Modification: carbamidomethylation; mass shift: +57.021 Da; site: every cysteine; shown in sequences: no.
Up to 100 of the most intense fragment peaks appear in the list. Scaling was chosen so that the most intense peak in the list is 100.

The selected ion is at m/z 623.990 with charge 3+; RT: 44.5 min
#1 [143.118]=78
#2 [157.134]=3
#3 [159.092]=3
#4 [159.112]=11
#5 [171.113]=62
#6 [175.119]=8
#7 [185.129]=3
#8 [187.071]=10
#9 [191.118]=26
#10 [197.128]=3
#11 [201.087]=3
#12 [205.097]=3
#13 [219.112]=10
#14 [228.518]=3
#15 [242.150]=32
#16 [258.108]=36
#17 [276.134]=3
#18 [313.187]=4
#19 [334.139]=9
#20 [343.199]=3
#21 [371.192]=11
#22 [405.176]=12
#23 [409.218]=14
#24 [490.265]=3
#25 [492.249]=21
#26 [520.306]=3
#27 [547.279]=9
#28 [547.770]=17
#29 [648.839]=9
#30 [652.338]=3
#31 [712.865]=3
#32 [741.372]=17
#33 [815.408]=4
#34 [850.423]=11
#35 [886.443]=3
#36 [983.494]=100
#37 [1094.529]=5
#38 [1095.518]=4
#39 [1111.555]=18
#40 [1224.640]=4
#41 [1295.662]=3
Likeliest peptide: AVAFGEALQPSFKDYAR - 99%
Calculated mass: 1868.9421 Da | Intensity explained: 92% | Backbone bonds with an ion: 12 of 16 | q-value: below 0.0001 | Taxon: Caulobacter vibrioides | Precursor neutral mass: 1868.948 Da | Residues whose order the peaks leave open: A1-V2, S11-F12, K13-D14, Y15-A16
Marked peaks:
ion	m/z
a2	143.118
int(AL-CO)	157.134
b2	171.113
y1	175.119
int(AL)	185.129
int(GE)	187.071
int(AF-CO)	191.118
int(EA)	201.087
int(FG)	205.097
int(AF)	219.112
b3	242.150
int(GEA)	258.108
int(AFG)	276.134
int(ALQ)	313.187
int(FGE)	334.139
int(GEAL)	371.192
int(AFGE)	405.176
y3	409.218
y8^2	492.249
y9-H2O^2	547.279
y9-NH3^2	547.770
y5	652.338
y12^2	712.865
y13^2	741.372
y15^2	850.423
y7	886.443
y8	983.494
y9-NH3	1094.529
y9	1111.555
y10	1224.640
y11	1295.662

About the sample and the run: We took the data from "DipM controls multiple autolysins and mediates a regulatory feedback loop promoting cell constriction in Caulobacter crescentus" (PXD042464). Organism: Caulobacter vibrioides. Experimental condition: strain: NA1000 derivative; material: cells; extract: anti-FLAG co-immunoprecipitation after formaldehyde crosslinking. Proteins were cut into peptides with trypsin. Measured on Q Exactive Plus (HCD).